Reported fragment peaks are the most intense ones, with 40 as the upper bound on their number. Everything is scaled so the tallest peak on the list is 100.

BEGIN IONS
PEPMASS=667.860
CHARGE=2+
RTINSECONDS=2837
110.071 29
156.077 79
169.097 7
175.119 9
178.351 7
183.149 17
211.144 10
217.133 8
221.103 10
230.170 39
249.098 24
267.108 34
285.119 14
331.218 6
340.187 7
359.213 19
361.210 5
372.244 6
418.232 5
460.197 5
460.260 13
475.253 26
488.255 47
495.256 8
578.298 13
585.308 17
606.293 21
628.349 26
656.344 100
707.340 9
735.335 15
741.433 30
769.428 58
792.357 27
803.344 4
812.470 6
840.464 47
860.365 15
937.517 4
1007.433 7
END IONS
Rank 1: (tmt)-EEPAIAPIEH
Confidence: 0.99
Lower-ranked matches: none
Modified residues: a TMT 6/10/11-plex tag on the N-terminus
Formula: C57[13C]4H96N13[15N]O19
Theoretical neutral mass: 1333.7081 Da
Share of listed intensity explained: 74%
Bond coverage: 9 of 9
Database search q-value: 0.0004
Protein match: U3 small nucleolar RNA-associated protein 14 homolog A (UTP14A, Q9BVJ6)
Location: 164-173
Taxon: Homo sapiens
Peptide ends: one end was not made by the enzyme
Residues the ladder does not order: none
Fragment assignments: 110.071 [immonium H] | 156.077 [y(1)] | 169.097 [int PA] | 183.149 [int PI-CO] | 211.144 [int PI] | 230.170 [intact tag] | 267.108 [y(2)-H2O] | 285.119 [y(2)] | 331.218 [a(1)] | 340.187 [int PIE] | 359.213 [b(1)] | 460.260 [a(2)] | 488.255 [b(2)] | 495.256 [y(4)] | 585.308 [b(3)] | 628.349 [a(4)] | 656.344 [b(4)] | 741.433 [a(5)] | 769.428 [b(5)] | 812.470 [a(6)] | 840.464 [b(6)] | 937.517 [b(7)]

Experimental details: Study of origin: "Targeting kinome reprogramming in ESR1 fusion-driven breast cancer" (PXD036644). Species in the dataset: Homo sapiens and Mus musculus. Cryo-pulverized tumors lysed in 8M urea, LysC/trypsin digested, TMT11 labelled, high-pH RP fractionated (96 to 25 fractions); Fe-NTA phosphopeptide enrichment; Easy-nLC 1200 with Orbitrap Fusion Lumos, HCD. Recorded for this sample: material: patient-derived xenograft tumor; clinical group: ER-positive breast cancer; fraction: 04. For digestion, trypsin was used. Method used for fragmentation: HCD.